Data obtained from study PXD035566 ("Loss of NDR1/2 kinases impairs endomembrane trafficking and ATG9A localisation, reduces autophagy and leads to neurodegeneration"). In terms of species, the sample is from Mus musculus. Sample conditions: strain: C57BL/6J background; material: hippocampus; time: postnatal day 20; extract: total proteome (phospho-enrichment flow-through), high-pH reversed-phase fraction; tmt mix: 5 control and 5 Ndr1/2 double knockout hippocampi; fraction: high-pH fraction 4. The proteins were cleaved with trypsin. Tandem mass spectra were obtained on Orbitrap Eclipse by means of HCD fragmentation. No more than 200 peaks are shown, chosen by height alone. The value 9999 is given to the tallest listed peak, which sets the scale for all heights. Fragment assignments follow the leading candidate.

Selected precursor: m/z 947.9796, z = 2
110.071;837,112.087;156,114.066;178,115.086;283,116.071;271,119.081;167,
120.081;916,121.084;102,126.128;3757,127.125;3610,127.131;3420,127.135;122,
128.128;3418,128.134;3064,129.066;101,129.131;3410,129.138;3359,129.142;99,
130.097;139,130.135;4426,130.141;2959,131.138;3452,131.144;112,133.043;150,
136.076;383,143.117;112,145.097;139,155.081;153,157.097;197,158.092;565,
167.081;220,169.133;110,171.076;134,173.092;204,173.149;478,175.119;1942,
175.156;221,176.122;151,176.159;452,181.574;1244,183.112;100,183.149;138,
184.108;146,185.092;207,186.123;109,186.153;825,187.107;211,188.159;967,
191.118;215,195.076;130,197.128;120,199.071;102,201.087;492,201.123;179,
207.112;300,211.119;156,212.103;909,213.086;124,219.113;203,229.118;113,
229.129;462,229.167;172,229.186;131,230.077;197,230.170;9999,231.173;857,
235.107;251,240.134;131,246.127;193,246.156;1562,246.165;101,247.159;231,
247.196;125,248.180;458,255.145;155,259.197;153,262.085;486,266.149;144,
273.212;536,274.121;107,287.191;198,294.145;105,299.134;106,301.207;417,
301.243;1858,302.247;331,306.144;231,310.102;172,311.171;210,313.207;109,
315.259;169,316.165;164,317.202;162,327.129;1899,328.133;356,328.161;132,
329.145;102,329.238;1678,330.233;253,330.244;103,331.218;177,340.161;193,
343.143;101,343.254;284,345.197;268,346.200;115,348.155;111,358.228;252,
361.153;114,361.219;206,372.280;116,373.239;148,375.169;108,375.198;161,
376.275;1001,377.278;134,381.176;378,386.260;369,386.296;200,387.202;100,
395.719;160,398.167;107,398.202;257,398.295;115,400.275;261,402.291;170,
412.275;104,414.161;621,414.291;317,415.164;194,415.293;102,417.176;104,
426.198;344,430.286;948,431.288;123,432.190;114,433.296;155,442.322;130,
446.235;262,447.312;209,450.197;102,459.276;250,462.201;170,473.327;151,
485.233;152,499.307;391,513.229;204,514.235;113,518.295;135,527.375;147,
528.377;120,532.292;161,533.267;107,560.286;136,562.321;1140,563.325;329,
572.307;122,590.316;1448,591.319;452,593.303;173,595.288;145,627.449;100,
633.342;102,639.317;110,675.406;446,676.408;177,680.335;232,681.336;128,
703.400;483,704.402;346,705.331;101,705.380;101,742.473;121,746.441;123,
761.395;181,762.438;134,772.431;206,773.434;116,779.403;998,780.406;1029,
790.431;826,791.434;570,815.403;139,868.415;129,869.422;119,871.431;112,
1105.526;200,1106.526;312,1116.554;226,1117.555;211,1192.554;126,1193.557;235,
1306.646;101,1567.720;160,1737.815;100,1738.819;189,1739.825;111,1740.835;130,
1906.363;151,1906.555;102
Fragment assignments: 175.12 (y1 +R), 246.16 (y2 +A), 375.20 (y3 +E), 446.24 (y4 +A), 593.30 (y5 +F), 680.34 (y6 +S), 779.40 (y7 +V), 1105.53 (y10 +PND), 1192.55 (y11 +S), 329.24 (b1 +(+229.16)-V), 430.29 (b2 +T), 590.32 (b3 +C(+57.02)), 703.40 (b4 +I), 790.43 (b5 +S), 1116.55 (b8 +PND), 158.09 (y1-17), 229.13 (y2-17), 761.40 (y7-18), 412.28 (b2-18), 572.31 (b3-18), 301.24 (a1), 402.29 (a2), 562.32 (a3), 675.41 (a4), 762.44 (a5), 299.13 (internal SPN), 306.14 (internal SFA), 327.13 (internal PND), 329.15 (internal NDV), 343.14 (internal C(+57.02)IS-18), 348.16 (internal FAE), 361.15 (internal C(+57.02)IS), 375.17 (internal TC(+57.02)I), 414.16 (internal SPND), 426.20 (internal PNDV), 462.20 (internal TC(+57.02)IS), 513.23 (internal PNDVS), 112.09 (imm R-17), 120.08 (imm F), 133.04 (imm C(cam)), 230.17 (intact tag), 126.13 (reporter), 127.13 (reporter), 127.13 (reporter), 127.14 (reporter), 128.13 (reporter), 128.13 (reporter), 129.13 (reporter), 129.14 (reporter), 129.14 (reporter), 130.14 (reporter), 130.14 (reporter), 131.14 (reporter), 131.14 (reporter), 121.08 (imm F 13C), 176.12 (y1 13C), 231.17 (intact tag 13C), 247.16 (y2 13C), 302.25 (a1 13C), 328.13 (internal PND 13C), 330.24 (b1 13C), 415.16 (internal SPND 13C), 431.29 (b2 13C), 514.24 (internal PNDVS 13C), 563.33 (a3 13C), 591.32 (b3 13C), 676.41 (a4 13C), 681.34 (y6 13C), 704.40 (b4 13C), 791.43 (b5 13C), 1117.56 (b8 13C)
Best hit: (+229.16)-VTC(+57.02)ISPNDVSFAEAR - almost certain
PTMs: a TMT 6/10/11-plex tag on the N-terminus and carbamidomethylation on C3
Precursor error: -0.6 ppm
Matched intensity: 71%
Backbone bonds with an ion: 12 of 14
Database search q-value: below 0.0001
Measured neutral mass: 1893.945 Da
Order not fixed by the main ion series: P6-D8